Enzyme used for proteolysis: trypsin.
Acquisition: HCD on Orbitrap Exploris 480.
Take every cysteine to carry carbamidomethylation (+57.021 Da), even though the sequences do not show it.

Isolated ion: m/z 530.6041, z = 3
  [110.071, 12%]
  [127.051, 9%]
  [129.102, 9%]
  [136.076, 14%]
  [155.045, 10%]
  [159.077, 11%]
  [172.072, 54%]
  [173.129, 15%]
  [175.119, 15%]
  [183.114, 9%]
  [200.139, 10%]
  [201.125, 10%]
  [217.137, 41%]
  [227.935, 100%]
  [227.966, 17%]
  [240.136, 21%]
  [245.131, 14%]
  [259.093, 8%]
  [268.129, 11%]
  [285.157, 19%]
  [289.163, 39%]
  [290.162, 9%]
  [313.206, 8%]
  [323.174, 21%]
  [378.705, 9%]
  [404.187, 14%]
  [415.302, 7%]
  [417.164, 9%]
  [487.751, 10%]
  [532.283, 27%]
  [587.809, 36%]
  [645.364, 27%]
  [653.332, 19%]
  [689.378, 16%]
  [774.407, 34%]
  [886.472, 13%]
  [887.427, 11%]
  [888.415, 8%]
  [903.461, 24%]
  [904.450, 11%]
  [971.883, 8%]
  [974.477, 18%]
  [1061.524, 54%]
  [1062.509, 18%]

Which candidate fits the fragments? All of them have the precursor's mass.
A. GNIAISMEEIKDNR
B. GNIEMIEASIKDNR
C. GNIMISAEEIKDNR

It's C: GNIMISAEEIKDNR.

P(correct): 0.99
Fragment annotation: 175.119 y1; 289.163 y2; 404.187 y3; 532.283 y4; 645.364 y5; 774.407 y6; 903.461 y7; 974.477 y8; 487.751 y8(2+); 1061.524 y9; 587.809 y10(2+); 653.332 y11(2+); 172.072 b2; 285.157 b3; 378.705 y6-18(2+); 155.045 b2-17; 268.129 b3-17; 159.077 internal-SA; 173.129 internal-IS-28; 183.114 internal-IS-18; 201.125 internal-IS; 217.137 internal-IM-28; 245.131 internal-IM; 259.093 internal-EE; 417.164 internal-SAEE